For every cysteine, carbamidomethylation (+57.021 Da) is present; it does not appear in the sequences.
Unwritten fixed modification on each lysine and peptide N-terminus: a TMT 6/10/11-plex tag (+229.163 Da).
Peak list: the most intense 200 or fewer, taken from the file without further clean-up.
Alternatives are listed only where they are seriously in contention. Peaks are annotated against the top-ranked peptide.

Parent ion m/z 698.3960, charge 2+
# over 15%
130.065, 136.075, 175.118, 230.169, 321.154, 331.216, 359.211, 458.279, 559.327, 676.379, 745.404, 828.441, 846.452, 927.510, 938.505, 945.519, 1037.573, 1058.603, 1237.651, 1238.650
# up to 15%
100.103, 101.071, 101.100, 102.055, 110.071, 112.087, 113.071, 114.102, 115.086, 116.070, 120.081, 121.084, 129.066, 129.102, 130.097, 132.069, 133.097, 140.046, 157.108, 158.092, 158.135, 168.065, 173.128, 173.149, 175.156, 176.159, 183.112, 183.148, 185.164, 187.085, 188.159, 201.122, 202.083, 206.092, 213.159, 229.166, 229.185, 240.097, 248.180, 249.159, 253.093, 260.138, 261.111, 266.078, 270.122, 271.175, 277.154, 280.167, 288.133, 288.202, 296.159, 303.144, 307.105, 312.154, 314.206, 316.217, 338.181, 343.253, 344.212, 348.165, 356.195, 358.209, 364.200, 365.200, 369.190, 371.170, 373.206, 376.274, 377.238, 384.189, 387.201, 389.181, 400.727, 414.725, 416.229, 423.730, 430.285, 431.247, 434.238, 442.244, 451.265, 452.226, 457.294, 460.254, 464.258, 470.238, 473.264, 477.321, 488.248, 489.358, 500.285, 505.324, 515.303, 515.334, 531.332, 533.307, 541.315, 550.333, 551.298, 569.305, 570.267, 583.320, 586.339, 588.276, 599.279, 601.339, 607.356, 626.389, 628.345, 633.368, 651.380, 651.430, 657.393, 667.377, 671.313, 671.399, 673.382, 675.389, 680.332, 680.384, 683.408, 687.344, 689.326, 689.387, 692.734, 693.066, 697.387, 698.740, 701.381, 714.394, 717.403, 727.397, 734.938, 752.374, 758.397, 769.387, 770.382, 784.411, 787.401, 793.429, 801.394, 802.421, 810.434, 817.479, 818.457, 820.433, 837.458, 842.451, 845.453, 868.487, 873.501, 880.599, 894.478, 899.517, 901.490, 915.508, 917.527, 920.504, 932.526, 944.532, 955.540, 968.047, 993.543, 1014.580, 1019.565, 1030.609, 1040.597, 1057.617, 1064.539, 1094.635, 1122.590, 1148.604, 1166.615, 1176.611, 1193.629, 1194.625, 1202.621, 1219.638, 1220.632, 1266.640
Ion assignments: 175.118: y1, 338.181: y2, 451.265: y3, 550.333: y4, 651.380: y5, 837.458: y6, 938.505: y7, 1037.573: y8, 359.211: b1, 458.279: b2, 559.327: b3, 745.404: b4, 846.452: b5, 945.519: b6, 1058.603: b7, 157.108: y1-H2O, 158.092: y1-NH3, 321.154: y2-NH3, 434.238: y3-NH3, 533.307: y4-NH3, 633.368: y5-H2O, 820.433: y6-NH3, 920.504: y7-H2O, 1019.565: y8-H2O, 541.315: b3-H2O, 727.397: b4-H2O, 828.441: b5-H2O, 927.510: b6-H2O, 1040.597: b7-H2O, 331.216: a1, 430.285: a2, 531.332: a3, 818.457: a5, 917.527: a6, 1030.609: a7, 689.387: prec-H2O^2+, 173.128: int. VT-CO, 183.112: int. VT-H2O, 185.164: int. VL-CO, 201.122: int. VT, 213.159: int. VL, 249.159: int. LY-CO, 260.138: int. TW-CO, 270.122: int. TW-H2O, 277.154: int. LY, 288.133: int. TW, 314.206: int. TVL, 369.190: int. VTW-H2O, 371.170: int. TWT-H2O, 387.201: int. VTW, 389.181: int. TWT, 488.248: int. VTWT, 500.285: int. WTVL, 102.055: imm E, 112.087: imm R-NH3, 136.075: imm Y, 230.169: cleaved tag
Proposed peptide: EVTWTVLYR (0.99)
PTMs: only the fixed ones; Molecular formula: C63[13C]4H103N14[15N]O17; Calculated mass: 1394.7761 Da; Precursor error: +1.0 ppm; Cleavages seen: 8 of 8

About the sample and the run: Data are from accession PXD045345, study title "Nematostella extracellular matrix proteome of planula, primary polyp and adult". This one is from Nematostella vectensis. The study defines the extracellular matrix proteome (matrisome) of the sea anemone Nematostella vectensis and how it changes across life stages. Decellularized mesoglea from planula larvae (3 dpf), primary polyps (10 dpf) and adults was analysed in biological triplicates by TMT9plex quantitative proteomics with high pH fractionation. The protease here was trypsin. Acquired on Q Exactive.